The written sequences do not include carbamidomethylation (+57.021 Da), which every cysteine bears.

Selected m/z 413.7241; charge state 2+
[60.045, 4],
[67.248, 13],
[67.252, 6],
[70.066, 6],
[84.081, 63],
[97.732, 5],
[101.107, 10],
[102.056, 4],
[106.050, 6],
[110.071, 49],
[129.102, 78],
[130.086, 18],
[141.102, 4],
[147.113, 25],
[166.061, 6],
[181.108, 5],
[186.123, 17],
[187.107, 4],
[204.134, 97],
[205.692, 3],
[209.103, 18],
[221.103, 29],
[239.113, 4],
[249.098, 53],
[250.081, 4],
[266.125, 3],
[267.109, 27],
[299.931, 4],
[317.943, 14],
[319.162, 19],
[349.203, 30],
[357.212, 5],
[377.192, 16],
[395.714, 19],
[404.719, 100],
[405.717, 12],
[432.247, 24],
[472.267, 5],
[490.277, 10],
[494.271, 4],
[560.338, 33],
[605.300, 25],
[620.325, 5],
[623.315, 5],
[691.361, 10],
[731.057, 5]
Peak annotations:
147.113  y1 +K
204.134  y2 +G
319.162  y3 +D
432.247  y4 +L
560.338  y5 +K
349.203  y6 2+ +H
267.109  b2 +EH
623.315  b5 +KLD
129.102  y1-H2O
130.086  y1-NH3
186.123  y2-H2O
187.107  y2-NH3
249.098  b2-H2O
377.192  b3-H2O
490.277  b4-H2O
605.300  b5-H2O
102.056  a1
239.113  a2
404.719  precursor-H2O 2+
357.212  internal KLD
494.271  internal HKLD
84.081  K-NH3 immonium
101.107  K immonium
110.071  H immonium
ID: EHKLDGK [99%]
Precursor error: -1.0 ppm; Explained intensity: 80%; Bond coverage: 6 of 6; Source protein: Heterogeneous nuclear ribonucleoprotein D-like (HNRNPDL, O14979); Position in protein: 210-216; Species: Homo sapiens; Precursor neutral mass: 825.434 Da

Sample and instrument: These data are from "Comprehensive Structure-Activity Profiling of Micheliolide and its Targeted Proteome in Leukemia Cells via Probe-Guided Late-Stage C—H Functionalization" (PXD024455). Sample: Homo sapiens. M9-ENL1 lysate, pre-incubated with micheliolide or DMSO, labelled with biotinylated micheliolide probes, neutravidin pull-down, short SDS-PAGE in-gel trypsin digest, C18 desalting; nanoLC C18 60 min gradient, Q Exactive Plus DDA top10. Recorded for this sample: strain: M9-ENL1; material: cell lysate; extract: neutravidin pull-down with biotinylated micheliolide probe. Digestion: trypsin. MS instrument: Q Exactive Plus | fragmentation: HCD.